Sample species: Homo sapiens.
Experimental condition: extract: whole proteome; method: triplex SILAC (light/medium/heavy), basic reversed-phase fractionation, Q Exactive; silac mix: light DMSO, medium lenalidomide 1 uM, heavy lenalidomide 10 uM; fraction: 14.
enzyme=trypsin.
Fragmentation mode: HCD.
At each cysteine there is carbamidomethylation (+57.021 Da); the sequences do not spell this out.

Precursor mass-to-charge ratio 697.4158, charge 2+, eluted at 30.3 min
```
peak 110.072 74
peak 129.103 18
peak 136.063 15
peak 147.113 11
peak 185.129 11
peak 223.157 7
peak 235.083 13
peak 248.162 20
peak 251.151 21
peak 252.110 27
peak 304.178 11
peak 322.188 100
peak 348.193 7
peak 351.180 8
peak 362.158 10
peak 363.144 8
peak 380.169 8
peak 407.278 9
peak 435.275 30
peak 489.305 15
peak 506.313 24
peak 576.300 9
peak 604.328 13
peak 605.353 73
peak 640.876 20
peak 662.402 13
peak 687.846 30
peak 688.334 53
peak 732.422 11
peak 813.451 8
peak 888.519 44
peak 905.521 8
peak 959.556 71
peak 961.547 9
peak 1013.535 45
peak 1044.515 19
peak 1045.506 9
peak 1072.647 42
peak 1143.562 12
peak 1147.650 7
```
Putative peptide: IAHLAGVKDQLTK
Match probability: 99%
Modifications: none; Chemical formula: C62H108N18O18; Calculated mass: 1392.8089 Da; Intensity explained: 69%; Species: Homo sapiens; Order taken from the database: G6-V7, Q10-L11
Ions assigned:
```
peak 110.072 74 immonium H
peak 129.103 18 y1-18
peak 136.063 15 n/a
peak 147.113 11 y1
peak 185.129 11 b2
peak 223.157 7 internal HL-28
peak 235.083 13 n/a
peak 248.162 20 y2
peak 251.151 21 internal HL
peak 252.110 27 n/a
peak 304.178 11 b3-18
peak 322.188 100 b3
peak 348.193 7 n/a
peak 351.180 8 n/a
peak 362.158 10 n/a
peak 363.144 8 n/a
peak 380.169 8 n/a
peak 407.278 9 a4
peak 435.275 30 b4
peak 489.305 15 y4
peak 506.313 24 b5
peak 576.300 9 n/a
peak 604.328 13 y5
peak 605.353 73 y11^2
peak 640.876 20 y12^2
peak 662.402 13 b7
peak 687.846 30 n/a
peak 688.334 53 n/a
peak 732.422 11 y6
peak 813.451 8 n/a
peak 888.519 44 y8
peak 905.521 8 b9
peak 959.556 71 y9
peak 961.547 9 n/a
peak 1013.535 45 n/a
peak 1044.515 19 n/a
peak 1045.506 9 n/a
peak 1072.647 42 y10
peak 1143.562 12 n/a
peak 1147.650 7 n/a
```